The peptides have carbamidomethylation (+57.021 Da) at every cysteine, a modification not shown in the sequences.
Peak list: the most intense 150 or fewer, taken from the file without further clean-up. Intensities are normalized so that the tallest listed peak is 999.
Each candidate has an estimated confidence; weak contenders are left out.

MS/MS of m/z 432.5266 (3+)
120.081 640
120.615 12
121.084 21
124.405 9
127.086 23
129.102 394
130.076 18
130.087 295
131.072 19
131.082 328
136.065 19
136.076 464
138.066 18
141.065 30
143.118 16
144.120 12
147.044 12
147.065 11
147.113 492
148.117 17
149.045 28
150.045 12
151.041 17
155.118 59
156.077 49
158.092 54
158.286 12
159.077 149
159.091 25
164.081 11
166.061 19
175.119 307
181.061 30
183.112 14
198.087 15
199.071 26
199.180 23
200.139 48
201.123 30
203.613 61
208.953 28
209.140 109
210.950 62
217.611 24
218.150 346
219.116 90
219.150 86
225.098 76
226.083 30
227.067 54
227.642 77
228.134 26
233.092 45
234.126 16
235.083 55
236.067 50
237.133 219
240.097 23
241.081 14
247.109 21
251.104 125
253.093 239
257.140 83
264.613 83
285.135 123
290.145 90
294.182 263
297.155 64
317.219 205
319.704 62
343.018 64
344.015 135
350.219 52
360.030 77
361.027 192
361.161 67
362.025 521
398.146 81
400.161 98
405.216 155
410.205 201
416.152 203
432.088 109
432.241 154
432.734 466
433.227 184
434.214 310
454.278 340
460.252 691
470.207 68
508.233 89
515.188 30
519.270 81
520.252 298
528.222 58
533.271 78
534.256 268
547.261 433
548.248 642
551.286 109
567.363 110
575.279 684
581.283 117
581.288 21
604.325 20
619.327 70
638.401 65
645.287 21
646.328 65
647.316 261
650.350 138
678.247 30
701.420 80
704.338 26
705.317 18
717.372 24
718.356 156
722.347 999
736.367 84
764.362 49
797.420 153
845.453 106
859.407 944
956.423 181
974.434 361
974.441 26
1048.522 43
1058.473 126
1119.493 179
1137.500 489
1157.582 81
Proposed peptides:
#1 GTYDHFDGLDR - 0.99
Monoisotopic mass: 1294.5578 Da | Precursor error: +0.1 ppm | Explained intensity: 36% | Bond coverage: 8 of 10 | Neutral mass: 1294.558 Da
What each peak is:
* 120.081 = imm F
* 121.084 = imm F M+1
* 131.082 = a2
* 136.076 = imm Y
* 141.065 = b2-18
* 158.092 = y1-17
* 159.077 = b2
* 175.119 = y1
* 290.145 = y2
* 400.161 = int(DHF)
* 460.252 = y4
* 515.188 = int(DHFD)
* 575.279 = y5
* 704.338 = y6-18
* 705.317 = y6-17
* 722.347 = y6
* 859.407 = y7
* 956.423 = y8-18
* 974.434 = y8
* 1119.493 = y9-18
* 1137.500 = y9

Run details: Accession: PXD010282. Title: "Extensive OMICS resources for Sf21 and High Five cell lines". The study covers Spodoptera frugiperda and Trichoplusia ni. Sample conditions: strain: High Five; material: cells; extract: tryptic peptides, high pH reversed-phase prefractionated; method: MaxQuant Andromeda peak list, HCD FTMS. Digestion: trypsin. The peak lists were processed by MaxQuant, which moves fragments of known charge to their 1+ m/z.